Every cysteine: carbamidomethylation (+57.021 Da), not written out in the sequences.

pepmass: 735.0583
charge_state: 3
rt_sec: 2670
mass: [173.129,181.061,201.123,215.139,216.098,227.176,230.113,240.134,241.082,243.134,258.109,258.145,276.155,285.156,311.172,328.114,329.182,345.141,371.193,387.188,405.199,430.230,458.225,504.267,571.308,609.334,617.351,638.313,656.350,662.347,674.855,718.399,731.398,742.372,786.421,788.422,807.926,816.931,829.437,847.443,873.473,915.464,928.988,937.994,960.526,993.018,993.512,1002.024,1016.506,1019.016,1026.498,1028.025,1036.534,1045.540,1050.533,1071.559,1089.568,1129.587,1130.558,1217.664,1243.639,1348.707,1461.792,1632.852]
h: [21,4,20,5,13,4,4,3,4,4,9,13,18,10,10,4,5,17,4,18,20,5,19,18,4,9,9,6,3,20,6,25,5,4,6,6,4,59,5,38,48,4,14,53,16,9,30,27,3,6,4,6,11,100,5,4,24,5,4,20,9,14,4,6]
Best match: ISQEIGNLMKEIETLVEEK (secure)
Modified residues: none
Formula: C95H163N23O34S
Bond coverage: 17 of 18
Taxon: Homo sapiens
Residues whose order the peaks leave open: E18-K19
Marked peaks: 1045.540 = y18^2; 816.931 = y14^2; 937.994 = y16^2; 873.473 = y15^2; 847.443 = y7; 993.512 = y17-17^2; 1002.024 = y17^2; 718.399 = y6; 1089.568 = y9; 173.129 = a2; 1217.664 = y10; 405.199 = y3; 201.123 = b2; 458.225 = b4; 504.267 = y4; 276.155 = y2; 387.188 = y3-18; 345.141 = internal-SQE; 960.526 = y8; 928.988 = y16-18^2; 1348.707 = y11; 216.098 = internal-SQ; 258.145 = y2-18; 1036.534 = y18-18^2; 285.156 = internal-IGN; 311.172 = b3-18; 258.109 = internal-QE; 617.351 = y5; 993.018 = y17-18^2; 609.334 = y10^2; 1243.639 = b11; 674.855 = y11^2; 788.422 = y13^2; 1632.852 = y14; 215.139 = internal-TL; 829.437 = y7-18; 430.230 = a4; 731.398 = y12^2; 329.182 = b3; 742.372 = b7; 243.134 = internal-EI; 1071.559 = y9-18; 371.193 = internal-QEI; 230.113 = internal-QE-28; 807.926 = y14-18^2; 1461.792 = y12; 571.308 = b5

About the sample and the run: The sample comes from Homo sapiens. The sample: strain: HEK293T; material: cells; treatment: MAGED2 R446C bait; genotype: MAGED2 R446C. The digest was prepared with trypsin. Fragmentation was carried out by HCD.